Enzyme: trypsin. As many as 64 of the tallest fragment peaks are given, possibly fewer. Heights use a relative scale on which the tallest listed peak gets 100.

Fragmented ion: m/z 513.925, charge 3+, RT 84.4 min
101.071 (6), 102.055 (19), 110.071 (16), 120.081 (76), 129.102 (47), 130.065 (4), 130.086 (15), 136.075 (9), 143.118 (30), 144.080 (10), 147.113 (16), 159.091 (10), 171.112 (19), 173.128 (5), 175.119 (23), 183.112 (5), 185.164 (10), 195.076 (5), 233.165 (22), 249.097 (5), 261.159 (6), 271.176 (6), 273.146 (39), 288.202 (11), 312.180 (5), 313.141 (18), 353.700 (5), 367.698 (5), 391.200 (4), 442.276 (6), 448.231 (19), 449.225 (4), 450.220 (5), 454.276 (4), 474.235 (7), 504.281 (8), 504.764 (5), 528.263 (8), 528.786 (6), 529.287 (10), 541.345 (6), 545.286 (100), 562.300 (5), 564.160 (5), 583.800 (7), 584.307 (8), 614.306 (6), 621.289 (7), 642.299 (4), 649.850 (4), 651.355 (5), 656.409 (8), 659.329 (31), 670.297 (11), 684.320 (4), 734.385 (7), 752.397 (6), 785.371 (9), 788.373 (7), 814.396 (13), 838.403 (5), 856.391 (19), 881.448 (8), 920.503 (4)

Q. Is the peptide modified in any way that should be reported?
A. Yes. On the peptide: carbamidomethylation on C10.

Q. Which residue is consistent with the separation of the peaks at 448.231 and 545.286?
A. Difference 97.055, in line with proline (P) (residue mass 97.053).

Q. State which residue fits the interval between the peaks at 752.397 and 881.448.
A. That is a gap of 129.051, so it matches glutamate (E) (residue mass 129.043).

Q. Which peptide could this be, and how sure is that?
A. FLKDFTENPC(cam)LR
Estimated probability: 99%

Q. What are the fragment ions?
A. 175.119 is y1 | 288.202 is y2 | 448.231 is y3 | 545.286 is y4 | 273.146 is y4²⁺ | 659.329 is y5 | 788.373 is y6 | 261.159 is b2 | 504.281 is b4 | 651.355 is b5 | 752.397 is b6 | 881.448 is b7 | 271.176 is y2-NH3 | 528.263 is y4-NH3 | 642.299 is y5-NH3 | 734.385 is b6-H2O | 367.698 is b6-H2O²⁺ | 233.165 is a2 | 391.200 is internal KDF | 102.055 is imm. E | 120.081 is imm. F